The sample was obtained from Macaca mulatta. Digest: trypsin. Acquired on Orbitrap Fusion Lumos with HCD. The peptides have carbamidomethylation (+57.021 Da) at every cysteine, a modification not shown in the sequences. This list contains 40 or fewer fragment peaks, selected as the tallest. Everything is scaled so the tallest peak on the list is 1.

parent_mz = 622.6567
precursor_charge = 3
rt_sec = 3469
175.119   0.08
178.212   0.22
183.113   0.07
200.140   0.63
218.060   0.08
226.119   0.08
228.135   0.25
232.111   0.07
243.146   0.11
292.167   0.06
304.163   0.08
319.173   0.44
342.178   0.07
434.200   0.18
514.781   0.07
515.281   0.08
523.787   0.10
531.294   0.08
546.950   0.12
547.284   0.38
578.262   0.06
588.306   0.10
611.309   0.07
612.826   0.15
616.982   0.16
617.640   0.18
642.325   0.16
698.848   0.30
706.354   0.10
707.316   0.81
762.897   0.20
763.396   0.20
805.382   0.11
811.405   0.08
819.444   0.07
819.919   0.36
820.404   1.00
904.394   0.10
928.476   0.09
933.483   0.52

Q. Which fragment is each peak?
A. 175.119 = y1, 319.173 = y3, 434.200 = y4, 547.284 = y5, 707.316 = y6, 820.404 = y7, 531.294 = y9²⁺, 612.826 = y10²⁺, 698.848 = y12²⁺, 762.897 = y13²⁺, 819.919 = y14²⁺, 546.950 = y14³⁺, 228.135 = b2, 342.178 = b3, 642.325 = b6, 805.382 = b7, 933.483 = b8, 523.787 = b9²⁺, 811.405 = y14-NH3²⁺, 514.781 = b9-H2O²⁺, 200.140 = a2, 616.982 = precursor-NH3³⁺, 243.146 = int NK, 292.167 = int YK, 515.281 = b9-H2O²⁺ iso1, 763.396 = y13²⁺ iso1

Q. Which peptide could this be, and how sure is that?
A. NLNKGDYKLLCLDGSR
Confidence: very strong, 99%